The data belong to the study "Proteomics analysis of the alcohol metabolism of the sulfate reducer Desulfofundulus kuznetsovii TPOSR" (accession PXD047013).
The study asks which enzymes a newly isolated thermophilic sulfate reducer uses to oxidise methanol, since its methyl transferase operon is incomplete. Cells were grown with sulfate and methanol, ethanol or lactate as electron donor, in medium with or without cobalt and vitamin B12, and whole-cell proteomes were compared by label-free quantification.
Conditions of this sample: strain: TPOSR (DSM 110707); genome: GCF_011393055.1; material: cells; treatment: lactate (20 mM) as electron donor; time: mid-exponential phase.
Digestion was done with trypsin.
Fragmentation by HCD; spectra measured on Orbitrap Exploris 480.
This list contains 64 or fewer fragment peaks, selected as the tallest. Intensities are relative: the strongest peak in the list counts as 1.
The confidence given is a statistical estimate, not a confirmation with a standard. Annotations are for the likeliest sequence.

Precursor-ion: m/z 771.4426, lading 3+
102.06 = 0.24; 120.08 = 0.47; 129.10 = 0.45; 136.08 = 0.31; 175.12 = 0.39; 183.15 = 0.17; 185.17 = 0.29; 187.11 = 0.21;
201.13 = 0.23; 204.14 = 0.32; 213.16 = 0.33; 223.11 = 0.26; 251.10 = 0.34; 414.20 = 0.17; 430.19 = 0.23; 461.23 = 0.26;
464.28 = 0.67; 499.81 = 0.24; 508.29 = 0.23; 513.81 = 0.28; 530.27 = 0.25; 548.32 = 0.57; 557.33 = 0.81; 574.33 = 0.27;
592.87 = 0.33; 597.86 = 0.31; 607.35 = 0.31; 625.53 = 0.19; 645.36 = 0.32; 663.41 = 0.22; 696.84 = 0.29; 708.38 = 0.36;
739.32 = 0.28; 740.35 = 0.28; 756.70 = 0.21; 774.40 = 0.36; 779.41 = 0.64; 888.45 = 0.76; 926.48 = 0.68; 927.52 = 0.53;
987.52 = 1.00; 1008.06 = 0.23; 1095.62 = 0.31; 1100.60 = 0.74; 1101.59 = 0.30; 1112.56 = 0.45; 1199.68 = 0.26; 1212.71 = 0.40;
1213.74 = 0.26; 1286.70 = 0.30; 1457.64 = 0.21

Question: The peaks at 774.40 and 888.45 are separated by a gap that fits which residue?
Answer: Subtraction gives 114.05, which matches the residue mass of asparagine (N) (114.04).

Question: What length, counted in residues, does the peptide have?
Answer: Residues: 21.

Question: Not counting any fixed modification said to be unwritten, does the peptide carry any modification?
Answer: No reportable modification.

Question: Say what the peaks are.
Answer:
y2+ +GK 204.14
y4+ +EQ 461.23
y5+ +I 574.33
y6+ +A 645.36
y7+ +E 774.40
y8+ +N 888.45
y9+ +V 987.52
y10+ +I 1100.60
y11+ +V 1199.68
y12+ +S 1286.70
b8++ 464.28
b9++ +V 513.81
b10++ +S 557.33
b11+ +V 1212.71
b12++ +I 663.41
y1-H2O+ 129.10
y2-NH3+ 187.11
b10-H2O+ 1095.62
b10-H2O++ 548.32
b11-H2O++ 597.86
int(VI-CO) 185.17
int(VI) 213.16
E immonium 102.06
F immonium 120.08

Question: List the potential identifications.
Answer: RLKPFVADVSVIVNEAIEQGK - 99%
Apparently also in the isolation window: ATEQWFASIEGFR, 2+, precursor 771.38. Ions: y1+ 175.12, b4+ 430.19, y7+ 779.41, y8+ 926.48, y9+ 1112.56